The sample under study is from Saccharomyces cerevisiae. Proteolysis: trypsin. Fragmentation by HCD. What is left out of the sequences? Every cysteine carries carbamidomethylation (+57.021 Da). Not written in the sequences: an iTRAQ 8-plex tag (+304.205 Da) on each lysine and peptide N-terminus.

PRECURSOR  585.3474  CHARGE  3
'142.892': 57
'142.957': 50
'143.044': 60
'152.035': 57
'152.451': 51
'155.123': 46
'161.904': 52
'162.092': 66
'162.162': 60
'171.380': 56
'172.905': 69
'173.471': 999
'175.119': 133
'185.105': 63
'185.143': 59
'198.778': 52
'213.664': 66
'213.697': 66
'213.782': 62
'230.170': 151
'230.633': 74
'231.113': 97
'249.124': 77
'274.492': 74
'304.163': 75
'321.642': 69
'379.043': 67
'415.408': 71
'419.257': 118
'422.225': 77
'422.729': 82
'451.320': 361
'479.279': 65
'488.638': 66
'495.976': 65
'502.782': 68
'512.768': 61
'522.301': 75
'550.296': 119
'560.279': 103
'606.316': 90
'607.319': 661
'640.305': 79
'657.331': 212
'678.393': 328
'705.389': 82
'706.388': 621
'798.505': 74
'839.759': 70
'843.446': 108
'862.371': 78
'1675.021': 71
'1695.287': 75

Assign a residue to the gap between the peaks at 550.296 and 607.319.
Difference 57.023, in line with glycine (G) (residue mass 57.021).

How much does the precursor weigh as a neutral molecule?
First m/z − 1.00728, then × 3: 1753.020 Da.

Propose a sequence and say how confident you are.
{"NMGVHITFVK": 0.99}

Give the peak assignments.
419.257,b1
422.225,b5++
422.729,b5++ iso1
451.320,y1
522.301,a2
550.296,b2
607.319,b3
678.393,a4
706.388,b4
798.505,y4
843.446,b5

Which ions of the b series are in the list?
b1, b2, b3, b4 and b5.